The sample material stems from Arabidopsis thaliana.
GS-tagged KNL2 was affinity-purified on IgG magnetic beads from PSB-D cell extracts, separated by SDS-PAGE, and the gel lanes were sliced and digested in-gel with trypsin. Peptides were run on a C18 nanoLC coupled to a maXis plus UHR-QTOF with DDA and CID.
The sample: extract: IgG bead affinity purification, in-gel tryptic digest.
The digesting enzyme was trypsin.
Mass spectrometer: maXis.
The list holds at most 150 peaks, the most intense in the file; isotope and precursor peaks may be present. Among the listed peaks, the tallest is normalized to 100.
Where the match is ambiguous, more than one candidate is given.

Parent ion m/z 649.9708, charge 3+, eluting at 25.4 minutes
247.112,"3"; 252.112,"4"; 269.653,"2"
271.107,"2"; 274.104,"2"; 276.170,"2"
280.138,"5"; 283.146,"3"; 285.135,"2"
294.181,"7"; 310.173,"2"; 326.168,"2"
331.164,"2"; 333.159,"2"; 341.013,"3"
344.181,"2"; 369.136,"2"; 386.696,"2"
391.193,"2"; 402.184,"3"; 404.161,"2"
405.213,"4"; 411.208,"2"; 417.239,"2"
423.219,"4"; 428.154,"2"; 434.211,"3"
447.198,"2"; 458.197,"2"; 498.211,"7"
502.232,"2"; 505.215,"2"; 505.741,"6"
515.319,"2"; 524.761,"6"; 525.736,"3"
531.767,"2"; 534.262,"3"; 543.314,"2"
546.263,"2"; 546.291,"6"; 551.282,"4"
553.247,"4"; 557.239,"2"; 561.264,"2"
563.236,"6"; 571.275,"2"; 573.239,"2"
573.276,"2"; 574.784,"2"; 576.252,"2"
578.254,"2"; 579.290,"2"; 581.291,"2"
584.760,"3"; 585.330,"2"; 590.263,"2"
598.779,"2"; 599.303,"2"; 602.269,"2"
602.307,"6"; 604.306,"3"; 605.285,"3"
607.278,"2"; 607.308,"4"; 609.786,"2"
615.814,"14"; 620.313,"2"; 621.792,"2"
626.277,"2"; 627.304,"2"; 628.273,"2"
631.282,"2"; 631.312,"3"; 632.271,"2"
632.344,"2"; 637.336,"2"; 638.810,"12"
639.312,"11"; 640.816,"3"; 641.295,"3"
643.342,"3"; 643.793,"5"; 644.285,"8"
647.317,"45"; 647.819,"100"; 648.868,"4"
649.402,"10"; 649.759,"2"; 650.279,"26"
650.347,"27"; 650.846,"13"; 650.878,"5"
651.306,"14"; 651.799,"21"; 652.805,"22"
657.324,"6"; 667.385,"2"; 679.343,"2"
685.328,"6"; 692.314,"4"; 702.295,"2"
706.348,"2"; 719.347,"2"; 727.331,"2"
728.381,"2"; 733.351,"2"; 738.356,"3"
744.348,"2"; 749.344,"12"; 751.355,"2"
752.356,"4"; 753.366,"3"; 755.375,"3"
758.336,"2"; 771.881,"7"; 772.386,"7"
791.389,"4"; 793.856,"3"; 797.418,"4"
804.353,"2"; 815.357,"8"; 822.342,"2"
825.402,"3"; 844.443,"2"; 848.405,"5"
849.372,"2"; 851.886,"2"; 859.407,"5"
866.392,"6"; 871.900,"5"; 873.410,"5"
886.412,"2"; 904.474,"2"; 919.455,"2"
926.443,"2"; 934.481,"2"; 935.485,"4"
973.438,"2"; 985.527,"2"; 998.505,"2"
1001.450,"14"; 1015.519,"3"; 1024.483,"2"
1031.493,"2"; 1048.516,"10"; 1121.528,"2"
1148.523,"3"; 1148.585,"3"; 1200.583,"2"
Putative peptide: ETLEEQGM(ox)KNPEEIER (highly likely, 90%)
Molecular formula: C79H130N22O33S
Precursor mass error: +0.7 ppm
Explained intensity: 7%
Bonds covered: 10 of 15
Precursor neutral mass: 1946.891 Da
Peak labels:
* 417.239 = y3
* 546.291 = y4
* 386.696 = y6++
* 886.412 = y7
* 581.291 = y9++
* 609.786 = y10++
* 738.356 = y12++
* 859.407 = y14++
* 573.276 = y14+++
* 344.181 = b3
* 602.269 = b5
* 657.324 = y5-H2O
* 1200.583 = y10-H2O
* 706.348 = y12-CH4SO++
* 793.856 = y13-H2O++
* 326.168 = b3-H2O
* 628.273 = b11-H2O++
* 644.285 = parent-NH3+++